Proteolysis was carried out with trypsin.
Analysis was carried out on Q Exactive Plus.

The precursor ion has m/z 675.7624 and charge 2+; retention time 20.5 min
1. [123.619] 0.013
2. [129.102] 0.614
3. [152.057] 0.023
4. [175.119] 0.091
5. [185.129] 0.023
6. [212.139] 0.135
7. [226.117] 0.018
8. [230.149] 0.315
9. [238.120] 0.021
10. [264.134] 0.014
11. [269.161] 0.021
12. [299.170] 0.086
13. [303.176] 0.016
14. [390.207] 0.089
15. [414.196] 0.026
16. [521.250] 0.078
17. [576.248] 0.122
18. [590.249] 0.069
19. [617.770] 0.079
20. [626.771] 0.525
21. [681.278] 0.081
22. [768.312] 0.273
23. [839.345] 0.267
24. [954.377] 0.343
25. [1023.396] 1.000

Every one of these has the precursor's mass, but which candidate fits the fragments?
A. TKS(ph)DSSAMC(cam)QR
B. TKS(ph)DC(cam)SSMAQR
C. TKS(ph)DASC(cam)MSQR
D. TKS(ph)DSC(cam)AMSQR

C

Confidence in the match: 99%
Fragment ions: y9-H3PO4 at 1023.396, parent-H3PO4(2+) at 626.771, y8 at 954.377, b2 at 230.149, y6 at 768.312, y7 at 839.345, b2-H2O at 212.139, y10-H3PO4(2+) at 576.248, y1 at 175.119, y3 at 390.207, b3-H3PO4 at 299.170, y5 at 681.278, y4 at 521.250, b4-H3PO4 at 414.196, y2 at 303.176